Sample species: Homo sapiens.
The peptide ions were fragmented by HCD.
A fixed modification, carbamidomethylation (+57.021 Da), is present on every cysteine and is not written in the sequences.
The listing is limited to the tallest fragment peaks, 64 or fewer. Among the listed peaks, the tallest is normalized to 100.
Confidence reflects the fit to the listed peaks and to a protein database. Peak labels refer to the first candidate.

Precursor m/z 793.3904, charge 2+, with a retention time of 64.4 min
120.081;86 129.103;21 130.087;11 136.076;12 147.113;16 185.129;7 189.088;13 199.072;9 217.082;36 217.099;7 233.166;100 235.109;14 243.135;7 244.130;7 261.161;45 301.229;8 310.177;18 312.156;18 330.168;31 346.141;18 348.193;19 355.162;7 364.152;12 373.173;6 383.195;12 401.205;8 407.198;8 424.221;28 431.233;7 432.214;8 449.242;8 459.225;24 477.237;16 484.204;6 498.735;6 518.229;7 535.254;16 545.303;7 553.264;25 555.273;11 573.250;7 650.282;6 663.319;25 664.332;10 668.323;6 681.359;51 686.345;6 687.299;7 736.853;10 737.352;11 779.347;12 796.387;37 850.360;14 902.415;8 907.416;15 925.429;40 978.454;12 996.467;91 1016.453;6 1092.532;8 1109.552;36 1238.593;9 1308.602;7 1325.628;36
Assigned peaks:
120.081  F immonium
129.103  y1-H2O
130.087  y1-NH3
136.076  Y immonium
147.113  y1
185.129  internal LA
189.088  internal SE-CO
199.072  internal SE-H2O
217.082  internal SE
217.099  internal FS-H2O
233.166  a2
235.109  internal FS
243.135  internal EL
244.130  internal DK
261.161  b2
310.177  y2
312.156  internal SEL-H2O
330.168  internal SEL
346.141  internal FSE-H2O
348.193  b3
355.162  internal EDK-H2O
364.152  internal FSE
373.173  internal EDK
401.205  internal SELA
407.198  y3-NH3
424.221  y3
449.242  a4
459.225  b4-H2O
477.237  b4
498.735  y8²⁺
535.254  y4-H2O
553.264  y4
555.273  y9²⁺
663.319  y11²⁺
664.332  y5-NH3
681.359  y5
736.853  y12²⁺
737.352  y12²⁺+i
796.387  y6
907.416  y7-H2O
925.429  y7
978.454  y8-H2O
996.467  y8
1092.532  y9-NH3
1109.552  y9
1238.593  y10
1308.602  y11-NH3
1325.628  y11
Putative peptide: LFSELAEDKENYK
ID confidence: 99%
Calculated monoisotopic mass: 1584.7672 Da; Backbone bonds with an ion: 12 of 12; Observed mass: 1584.766 Da